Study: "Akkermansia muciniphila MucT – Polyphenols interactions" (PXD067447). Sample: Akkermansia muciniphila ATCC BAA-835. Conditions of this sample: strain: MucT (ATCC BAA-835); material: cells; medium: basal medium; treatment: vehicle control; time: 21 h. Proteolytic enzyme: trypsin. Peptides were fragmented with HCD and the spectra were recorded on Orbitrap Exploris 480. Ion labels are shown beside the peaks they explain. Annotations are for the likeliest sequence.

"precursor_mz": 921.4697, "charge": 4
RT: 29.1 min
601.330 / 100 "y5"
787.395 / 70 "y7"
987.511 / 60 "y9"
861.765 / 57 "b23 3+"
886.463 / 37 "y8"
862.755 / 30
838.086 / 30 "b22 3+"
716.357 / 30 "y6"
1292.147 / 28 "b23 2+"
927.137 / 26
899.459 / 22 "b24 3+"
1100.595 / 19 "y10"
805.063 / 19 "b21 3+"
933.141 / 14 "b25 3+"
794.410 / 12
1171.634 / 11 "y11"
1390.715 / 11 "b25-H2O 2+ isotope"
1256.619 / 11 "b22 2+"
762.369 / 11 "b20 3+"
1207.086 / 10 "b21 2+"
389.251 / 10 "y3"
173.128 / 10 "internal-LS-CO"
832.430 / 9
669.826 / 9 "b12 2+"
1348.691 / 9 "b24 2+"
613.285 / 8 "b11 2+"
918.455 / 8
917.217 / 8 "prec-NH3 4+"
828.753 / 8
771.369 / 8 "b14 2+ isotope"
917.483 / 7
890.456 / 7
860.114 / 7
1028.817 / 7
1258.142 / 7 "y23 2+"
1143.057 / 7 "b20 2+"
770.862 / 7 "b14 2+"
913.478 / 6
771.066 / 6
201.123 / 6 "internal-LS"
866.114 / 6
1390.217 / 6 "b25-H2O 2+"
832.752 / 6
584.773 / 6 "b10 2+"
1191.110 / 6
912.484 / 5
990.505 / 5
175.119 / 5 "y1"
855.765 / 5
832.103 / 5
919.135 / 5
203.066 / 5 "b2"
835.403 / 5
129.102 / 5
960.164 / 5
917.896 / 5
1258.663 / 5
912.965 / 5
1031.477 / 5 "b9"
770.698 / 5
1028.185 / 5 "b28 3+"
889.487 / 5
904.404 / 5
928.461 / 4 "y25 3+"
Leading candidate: SDTPTIREMHGLSDKPRTFDQVAITVADPDTIR (prob. 0.99)
Chemical formula: C157H256N46O54S; Calculated mass: 3681.8421 Da; Precursor error: +2.1 ppm; Intensity explained: 75%; Cleavages seen: 18 of 32; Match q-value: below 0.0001; From protein: DNA-directed RNA polymerase subunit beta' (rpoC, B2UQY1); Neutral mass: 3681.850 Da; Order taken from the database: S1-D2, T3-E8, S13-D14, K15-D20, P29-D30, T31-I32